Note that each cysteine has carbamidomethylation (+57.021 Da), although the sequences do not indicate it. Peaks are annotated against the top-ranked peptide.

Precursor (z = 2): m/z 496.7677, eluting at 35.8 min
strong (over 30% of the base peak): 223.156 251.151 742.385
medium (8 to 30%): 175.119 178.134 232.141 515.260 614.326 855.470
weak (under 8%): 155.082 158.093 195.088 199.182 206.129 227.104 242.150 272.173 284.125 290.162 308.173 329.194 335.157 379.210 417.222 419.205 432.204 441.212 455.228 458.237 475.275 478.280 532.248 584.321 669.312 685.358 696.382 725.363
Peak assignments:
m/z 175.12: y1
m/z 232.14: y2
m/z 458.24: y4
m/z 515.26: y5
m/z 614.33: y6
m/z 685.36: y7
m/z 742.39: y8
m/z 855.47: y9
m/z 251.15: b2
m/z 308.17: b3
m/z 379.21: b4
m/z 478.28: b5
m/z 158.09: y1-NH3
m/z 441.21: y4-NH3
m/z 725.36: y8-NH3
m/z 290.16: b3-H2O
m/z 223.16: a2
m/z 155.08: internal-GP
m/z 227.10: internal-PE
m/z 242.15: internal-IGA
m/z 284.13: internal-GPE
Interpretation: HIGAVGPEGR
Match confidence: secure
Molecular formula: C42H69N15O13
Monoisotopic mass: 991.5199 Da
Matched intensity: 88%
Backbone bonds with an ion: 8 of 9
Protein's organism: Ruegeria pomeroyi

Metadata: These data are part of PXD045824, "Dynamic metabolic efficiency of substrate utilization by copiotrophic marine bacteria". The study covers Alteromonas macleodii and Ruegeria pomeroyi DSS-3. Sample details: strain: DSS-3; material: cells; medium: acetate. Protease used: trypsin. Instrument = Orbitrap Fusion.